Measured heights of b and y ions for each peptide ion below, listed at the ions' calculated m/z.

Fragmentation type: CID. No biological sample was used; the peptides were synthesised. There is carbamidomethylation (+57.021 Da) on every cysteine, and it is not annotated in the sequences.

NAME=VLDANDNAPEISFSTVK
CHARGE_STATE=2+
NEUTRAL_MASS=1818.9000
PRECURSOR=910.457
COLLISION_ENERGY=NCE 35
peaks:
328.1867; 2 (b3)
347.2289; 1 (y3)
399.2238; 1 (b4)
434.2609; 4 (y4)
504.2740; 1 (y9²⁺)
513.2667; 3 (b5)
581.3293; 5 (y5)
628.2937; 4 (b6)
654.3275; 1 (y12²⁺)
668.3614; 29 (y6)
711.3490; 1 (y13²⁺)
742.3366; 3 (b7)
746.8676; 1 (y14²⁺)
781.4454; 6 (y7)
804.3810; 4 (y15²⁺)
813.3737; 18 (b8)
860.9230; 2 (y16²⁺)
1007.5408; 100 (y9)
1039.4691; 2 (b10)
1078.5779; 21 (y10)
1152.5531; 9 (b11)
1192.6208; 14 (y11)
1239.5852; 2 (b12)
1307.6478; 10 (y12)
1386.6536; 2 (b13)
1421.6907; 8 (y13)
1473.6857; 1 (b14)
1492.7278; 2 (y14)
1574.7333; 1 (b15)
1607.7548; 2 (y15)
1673.8018; 1 (b16)
1720.8389; 1 (y16)
//

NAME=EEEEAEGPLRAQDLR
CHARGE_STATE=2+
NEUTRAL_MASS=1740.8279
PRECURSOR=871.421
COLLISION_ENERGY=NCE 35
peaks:
259.0925; 1 (b2)
288.2030; 60 (y2)
388.1351; 1 (b3)
403.2299; 1 (y3)
436.2591; 1 (y7²⁺)
484.7854; 1 (y8²⁺)
513.2961; 20 (y9²⁺)
517.1777; 1 (b4)
531.2885; 1 (y4)
577.8174; 1 (y10²⁺)
588.2148; 1 (b5)
602.3256; 4 (y5)
606.2806; 1 (b11²⁺)
613.3360; 11 (y11²⁺)
670.3099; 1 (b12²⁺)
677.8573; 8 (y12²⁺)
717.2574; 1 (b6)
727.8234; 1 (b13²⁺)
742.3786; 13 (y13²⁺)
758.4268; 1 (y6)
774.2788; 1 (b7)
784.3654; 1 (b14²⁺)
806.8999; 11 (y14²⁺)
968.5636; 1 (y8)
984.4156; 1 (b9)
1025.5851; 5 (y9)
1140.5167; 2 (b10)
1154.6277; 1 (y10)
1211.5538; 1 (b11)
1225.6648; 1 (y11)
1339.6124; 2 (b12)
1354.7074; 1 (y12)
1454.6394; 100 (b13)
1483.7500; 1 (y13)
1567.7235; 3 (b14)
1612.7925; 1 (y14)
//

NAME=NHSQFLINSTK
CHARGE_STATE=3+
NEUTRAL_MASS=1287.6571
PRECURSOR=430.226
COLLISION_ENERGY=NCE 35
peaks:
147.1128; 3 (y1)
170.0742; 1 (b3²⁺)
225.1214; 2 (y4²⁺)
234.1035; 3 (b4²⁺)
248.1605; 2 (y2)
252.1091; 1 (b2)
281.6634; 12 (y5²⁺)
307.6377; 19 (b5²⁺)
335.1925; 9 (y3)
338.2054; 19 (y6²⁺)
339.1411; 3 (b3)
364.1797; 78 (b6²⁺)
411.7396; 22 (y7²⁺)
420.7218; 100 (b7²⁺)
449.2354; 35 (y4)
467.1997; 19 (b4)
475.7689; 3 (y8²⁺)
477.7432; 1 (b8²⁺)
519.2849; 3 (y9²⁺)
521.2593; 2 (b9²⁺)
562.3195; 82 (y5)
587.8144; 6 (y10²⁺)
614.2681; 36 (b5)
675.4036; 19 (y6)
727.3522; 10 (b6)
822.4720; 1 (y7)
840.4363; 1 (b7)
//

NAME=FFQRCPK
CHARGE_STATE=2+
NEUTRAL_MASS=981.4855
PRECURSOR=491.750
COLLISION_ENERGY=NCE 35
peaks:
147.1128; 2 (y1)
244.1656; 26 (y2)
295.1441; 23 (b2)
344.6816; 20 (y5²⁺)
370.1709; 4 (b5²⁺)
404.1962; 20 (y3)
418.2158; 54 (y6²⁺)
418.6972; 24 (b6²⁺)
423.2027; 6 (b3)
560.2973; 38 (y4)
579.3038; 22 (b4)
688.3559; 100 (y5)
739.3344; 65 (b5)
835.4243; 11 (y6)
836.3872; 5 (b6)
//

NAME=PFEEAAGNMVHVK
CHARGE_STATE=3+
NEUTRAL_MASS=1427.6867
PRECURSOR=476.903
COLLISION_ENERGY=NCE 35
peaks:
147.1128; 6 (y1)
192.1237; 1 (y3²⁺)
241.6579; 7 (y4²⁺)
245.1284; 20 (b2)
246.1812; 20 (y2)
307.1782; 7 (y5²⁺)
364.1996; 24 (y6²⁺)
374.1711; 22 (b3)
383.2401; 42 (y3)
392.7104; 42 (y7²⁺)
428.2289; 21 (y8²⁺)
463.7475; 20 (y9²⁺)
482.3085; 22 (y4)
503.2137; 16 (b4)
528.2687; 14 (y10²⁺)
574.2507; 46 (b5)
592.2637; 100 (b11²⁺)
592.7900; 100 (y11²⁺)
613.3490; 48 (y5)
641.7979; 25 (b12²⁺)
645.2878; 32 (b6)
666.3243; 58 (y12²⁺)
702.3093; 12 (b7)
727.3920; 21 (y6)
784.4134; 29 (y7)
816.3522; 25 (b8)
855.4506; 7 (y8)
926.4877; 3 (y9)
947.3928; 6 (b9)
1046.4612; 2 (b10)
1055.5303; 1 (y10)
//

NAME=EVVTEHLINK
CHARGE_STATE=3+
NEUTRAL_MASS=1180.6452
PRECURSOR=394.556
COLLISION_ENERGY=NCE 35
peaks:
147.1128; 1 (y1)
187.6235; 1 (y3²⁺)
229.1183; 1 (b2)
244.1656; 1 (y4²⁺)
261.1557; 1 (y2)
312.6950; 3 (y5²⁺)
328.1867; 1 (b3)
348.1716; 1 (b6²⁺)
374.2398; 1 (y3)
377.2163; 16 (y6²⁺)
404.7136; 1 (b7²⁺)
427.7402; 100 (y7²⁺)
477.2744; 11 (y8²⁺)
487.3239; 1 (y4)
526.8086; 1 (y9²⁺)
558.2770; 1 (b5)
624.3828; 1 (y5)
753.4254; 1 (y6)
808.4199; 1 (b7)
854.4730; 1 (y7)
//

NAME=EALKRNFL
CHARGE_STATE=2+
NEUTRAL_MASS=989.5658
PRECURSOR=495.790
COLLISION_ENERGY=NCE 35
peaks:
201.0870; 14 (b2)
279.1703; 8 (y2)
314.1711; 3 (b3)
339.2083; 18 (y5²⁺)
356.7086; 6 (b6²⁺)
393.2133; 2 (y3)
395.7503; 65 (y6²⁺)
430.2429; 100 (b7²⁺)
431.2689; 88 (y7²⁺)
442.2660; 1 (b4)
549.3143; 42 (y4)
598.3671; 6 (b5)
677.4093; 49 (y5)
712.4100; 6 (b6)
790.4934; 17 (y6)
859.4785; 5 (b7)
861.5305; 1 (y7)
//

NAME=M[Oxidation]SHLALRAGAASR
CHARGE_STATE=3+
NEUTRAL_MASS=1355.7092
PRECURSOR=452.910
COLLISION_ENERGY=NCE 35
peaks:
131.5791; 1 (y2²⁺)
167.0977; 1 (y3²⁺)
175.1190; 4 (y1)
186.5704; 1 (b3²⁺)
202.6162; 1 (y4²⁺)
231.1270; 1 (y5²⁺)
235.0747; 8 (b2)
243.1125; 1 (b4²⁺)
262.1510; 2 (y2)
266.6455; 1 (y6²⁺)
278.6310; 1 (b5²⁺)
333.1881; 4 (y3)
335.1731; 1 (b6²⁺)
344.6961; 8 (y7²⁺)
372.1336; 8 (b3)
401.2381; 21 (y8²⁺)
404.2252; 19 (y4)
413.2236; 14 (b7²⁺)
436.7567; 74 (y9²⁺)
461.2467; 7 (y5)
477.2529; 2 (b9²⁺)
485.2177; 7 (b4)
493.2987; 82 (y10²⁺)
512.7715; 3 (b10²⁺)
532.2838; 12 (y6)
548.2900; 4 (b11²⁺)
556.2548; 4 (b5)
561.8282; 100 (y11²⁺)
591.8060; 4 (b12²⁺)
605.3442; 32 (y12²⁺)
669.3389; 2 (b6)
688.3849; 1 (y7)
801.4689; 1 (y8)
825.4399; 1 (b7)
872.5061; 1 (y9)
896.4771; 1 (b8)
953.4985; 1 (b9)
985.5901; 1 (y10)
1024.5356; 1 (b10)
//

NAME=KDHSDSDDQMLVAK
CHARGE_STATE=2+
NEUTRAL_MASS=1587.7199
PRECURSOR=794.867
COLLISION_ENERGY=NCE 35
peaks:
244.1292; 2 (b2)
317.2183; 8 (y3)
381.1881; 5 (b3)
393.1566; 1 (b7²⁺)
430.3024; 6 (y4)
450.6701; 2 (b8²⁺)
460.2313; 1 (y8²⁺)
468.2201; 2 (b4)
514.6994; 3 (b9²⁺)
561.2608; 5 (y10²⁺)
561.3429; 5 (y5)
580.2197; 15 (b10²⁺)
583.2471; 17 (b5)
604.7768; 1 (y11²⁺)
636.7617; 30 (b11²⁺)
670.2791; 3 (b6)
673.3063; 100 (y12²⁺)
686.2959; 23 (b12²⁺)
689.4014; 24 (y6)
721.8145; 46 (b13²⁺)
730.8198; 67 (y13²⁺)
804.4284; 12 (y7)
900.3330; 24 (b8)
919.4553; 6 (y8)
1006.4874; 31 (y9)
1028.3916; 5 (b9)
1121.5143; 18 (y10)
1159.4320; 8 (b10)
1208.5464; 28 (y11)
1272.5161; 17 (b11)
1345.6052; 11 (y12)
1371.5845; 32 (b12)
1442.6216; 9 (b13)
1460.6322; 7 (y13)
//

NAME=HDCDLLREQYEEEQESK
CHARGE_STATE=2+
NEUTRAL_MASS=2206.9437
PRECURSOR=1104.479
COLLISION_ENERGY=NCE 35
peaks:
363.1874; 1 (y3)
413.1238; 1 (b3)
491.2460; 7 (y4)
520.2349; 1 (b8²⁺)
521.2222; 1 (y8²⁺)
528.1507; 22 (b4)
584.2642; 2 (b9²⁺)
585.2515; 3 (y9²⁺)
620.2886; 10 (y5)
641.2348; 5 (b5)
665.7959; 1 (b10²⁺)
727.8234; 2 (y11²⁺)
730.3171; 4 (b11²⁺)
749.3312; 9 (y6)
754.3188; 5 (b6)
784.3654; 1 (y12²⁺)
794.8384; 8 (b12²⁺)
840.9074; 6 (y13²⁺)
878.3738; 12 (y7)
898.4209; 1 (y14²⁺)
910.4200; 8 (b7)
923.3890; 22 (b14²⁺)
978.4362; 100 (y15²⁺)
987.9103; 67 (b15²⁺)
1031.4264; 14 (b16²⁺)
1039.4625; 10 (b8)
1041.4371; 31 (y8)
1167.5211; 11 (b9)
1169.4957; 8 (y9)
1298.5383; 5 (y10)
1330.5845; 12 (b10)
1454.6394; 4 (y11)
1459.6271; 19 (b11)
1567.7235; 2 (y12)
1588.6697; 14 (b12)
1680.8075; 16 (y13)
1717.7123; 17 (b13)
1795.8345; 2 (y14)
1845.7709; 3 (b14)
1955.8651; 1 (y15)
1974.8134; 2 (b15)
//